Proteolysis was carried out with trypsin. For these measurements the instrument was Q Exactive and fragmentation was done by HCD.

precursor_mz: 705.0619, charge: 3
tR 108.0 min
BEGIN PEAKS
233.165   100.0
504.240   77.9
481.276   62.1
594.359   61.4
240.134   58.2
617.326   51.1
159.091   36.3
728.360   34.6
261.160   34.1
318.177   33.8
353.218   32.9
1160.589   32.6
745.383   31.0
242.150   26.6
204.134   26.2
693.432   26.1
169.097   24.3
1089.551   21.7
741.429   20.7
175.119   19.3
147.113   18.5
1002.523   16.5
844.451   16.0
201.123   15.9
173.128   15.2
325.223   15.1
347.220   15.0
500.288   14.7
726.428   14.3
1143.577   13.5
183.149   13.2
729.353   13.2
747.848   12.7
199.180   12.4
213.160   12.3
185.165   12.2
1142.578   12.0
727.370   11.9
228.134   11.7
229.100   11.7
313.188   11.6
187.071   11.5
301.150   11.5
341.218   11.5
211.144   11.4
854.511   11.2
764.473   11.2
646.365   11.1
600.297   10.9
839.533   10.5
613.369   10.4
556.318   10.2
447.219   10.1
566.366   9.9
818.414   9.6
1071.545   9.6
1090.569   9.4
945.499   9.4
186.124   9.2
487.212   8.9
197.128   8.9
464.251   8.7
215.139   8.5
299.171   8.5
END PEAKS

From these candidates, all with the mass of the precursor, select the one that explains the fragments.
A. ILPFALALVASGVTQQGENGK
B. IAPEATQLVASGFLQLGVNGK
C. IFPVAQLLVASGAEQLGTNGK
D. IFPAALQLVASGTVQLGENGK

Select D (IFPAALQLVASGTVQLGENGK).

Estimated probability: 99%
Assignments:
147.113	y1
204.134	y2
318.177	y3
447.219	y4
504.240	y5
617.326	y6
745.383	y7
844.451	y8
945.499	y9
1002.523	y10
1089.551	y11
1160.589	y12
261.160	b2
500.288	b5
613.369	b6
741.429	b7
854.511	b8
186.124	y2-H2O
301.150	y3-NH3
487.212	y5-NH3
600.297	y6-NH3
727.370	y7-H2O
728.360	y7-NH3
464.251	y9-H2O 2+
1071.545	y11-H2O
1142.578	y12-H2O
233.165	a2
169.097	int(PA)
173.128	int(TV-CO)
185.165	int(LV-CO)
187.071	int(GE)
201.123	int(TV)
213.160	int(LV)
228.134	int(VQ)
240.134	int(PAA)
242.150	int(LQ)
299.171	int(QLG)
313.188	int(ALQ)
341.218	int(QLV)
353.218	int(PAAL)
481.276	int(PAALQ)
594.359	int(PAALQL)
1143.577	y12-H2O isotope